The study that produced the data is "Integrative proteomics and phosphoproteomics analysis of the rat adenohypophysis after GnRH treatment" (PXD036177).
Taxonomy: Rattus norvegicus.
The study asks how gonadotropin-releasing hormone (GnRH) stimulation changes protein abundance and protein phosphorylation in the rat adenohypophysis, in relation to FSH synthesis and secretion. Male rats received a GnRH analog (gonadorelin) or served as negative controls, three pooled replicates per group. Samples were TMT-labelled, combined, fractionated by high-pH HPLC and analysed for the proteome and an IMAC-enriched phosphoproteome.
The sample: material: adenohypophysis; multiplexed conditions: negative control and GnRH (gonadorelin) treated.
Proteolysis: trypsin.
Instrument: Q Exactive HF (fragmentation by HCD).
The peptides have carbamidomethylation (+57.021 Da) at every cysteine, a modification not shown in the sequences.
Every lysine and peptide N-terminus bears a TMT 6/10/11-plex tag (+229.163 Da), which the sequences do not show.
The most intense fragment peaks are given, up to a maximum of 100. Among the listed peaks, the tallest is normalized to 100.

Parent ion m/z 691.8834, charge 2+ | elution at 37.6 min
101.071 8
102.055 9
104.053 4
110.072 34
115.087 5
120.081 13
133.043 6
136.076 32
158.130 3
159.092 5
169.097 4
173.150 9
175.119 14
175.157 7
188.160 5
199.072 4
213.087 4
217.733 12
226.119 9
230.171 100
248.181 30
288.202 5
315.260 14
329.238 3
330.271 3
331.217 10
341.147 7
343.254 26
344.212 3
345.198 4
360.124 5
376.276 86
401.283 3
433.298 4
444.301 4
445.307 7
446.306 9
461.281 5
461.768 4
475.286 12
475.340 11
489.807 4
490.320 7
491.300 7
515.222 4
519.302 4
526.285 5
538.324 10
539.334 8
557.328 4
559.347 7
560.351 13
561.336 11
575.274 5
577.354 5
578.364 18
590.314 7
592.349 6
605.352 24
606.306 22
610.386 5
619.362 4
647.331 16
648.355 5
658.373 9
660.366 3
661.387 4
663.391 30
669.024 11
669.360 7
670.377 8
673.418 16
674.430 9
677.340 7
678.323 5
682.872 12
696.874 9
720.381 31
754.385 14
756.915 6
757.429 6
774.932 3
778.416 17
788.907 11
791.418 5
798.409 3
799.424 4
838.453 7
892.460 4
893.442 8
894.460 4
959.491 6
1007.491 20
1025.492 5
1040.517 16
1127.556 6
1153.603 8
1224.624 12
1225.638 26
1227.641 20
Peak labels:
m/z 230.171: tag ion
m/z 376.276: y1
m/z 720.381: b4
m/z 663.391: y4
m/z 343.254: b1
m/z 605.352: b3
m/z 1007.491: b7
m/z 778.416: y5
m/z 1040.517: y7
m/z 315.260: a1
m/z 120.081: immonium F
m/z 682.872: prec-H2O²⁺
m/z 893.442: y6
m/z 490.320: b2
m/z 491.300: y2
m/z 592.349: y3
m/z 577.354: a3
m/z 791.418: b5
m/z 892.460: b6
Assignment: LFDDATDK 0.99
Calculated mass: 1381.7495 Da | Error: +2.0 ppm | Matched intensity: 39% | Order not shown by the fragments: none